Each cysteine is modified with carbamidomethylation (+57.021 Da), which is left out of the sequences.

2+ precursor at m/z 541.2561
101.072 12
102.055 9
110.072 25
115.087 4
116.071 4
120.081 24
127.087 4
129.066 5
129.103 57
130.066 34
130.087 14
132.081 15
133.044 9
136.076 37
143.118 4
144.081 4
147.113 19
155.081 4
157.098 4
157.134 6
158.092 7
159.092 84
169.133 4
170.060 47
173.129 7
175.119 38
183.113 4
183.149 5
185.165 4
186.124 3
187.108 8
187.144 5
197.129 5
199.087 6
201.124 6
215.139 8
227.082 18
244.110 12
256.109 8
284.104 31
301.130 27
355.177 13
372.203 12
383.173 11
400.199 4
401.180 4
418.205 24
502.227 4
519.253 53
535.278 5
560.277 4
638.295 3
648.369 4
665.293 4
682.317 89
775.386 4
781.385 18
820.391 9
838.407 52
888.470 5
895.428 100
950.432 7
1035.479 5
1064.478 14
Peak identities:
102.055: imm. E
129.103: int(GV-CO)
136.076: imm. Y
157.098: int(GV)
158.092: y1-NH3+
159.092: imm. W
175.119: y1+
244.110: b2+
301.130: b3+
372.203: a4+
400.199: b4+
401.180: y4-NH3+
418.205: y4+
502.227: y5-NH3+
519.253: y5+
665.293: y6-NH3+
682.317: y6+
781.385: y7+
820.391: y8-H2O+
838.407: y8+
895.428: y9+
Best match: WGGVYTGGER (99%)
Error: -1.1 ppm | Share of listed intensity explained: 60% | Bond coverage: 7 of 9 | Taxon: Trypanosoma brucei | Order taken from the database: G7-E9

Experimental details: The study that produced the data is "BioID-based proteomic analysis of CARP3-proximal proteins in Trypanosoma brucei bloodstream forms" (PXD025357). Taxon: Trypanosoma brucei. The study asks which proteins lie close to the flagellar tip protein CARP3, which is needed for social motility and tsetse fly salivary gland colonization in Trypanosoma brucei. Conditions of this sample: material: cells; time: bloodstream form. Peptides were generated by digestion with trypsin. Spectra from Q Exactive. The peak lists were processed by MaxQuant, which moves fragments of known charge to their 1+ m/z.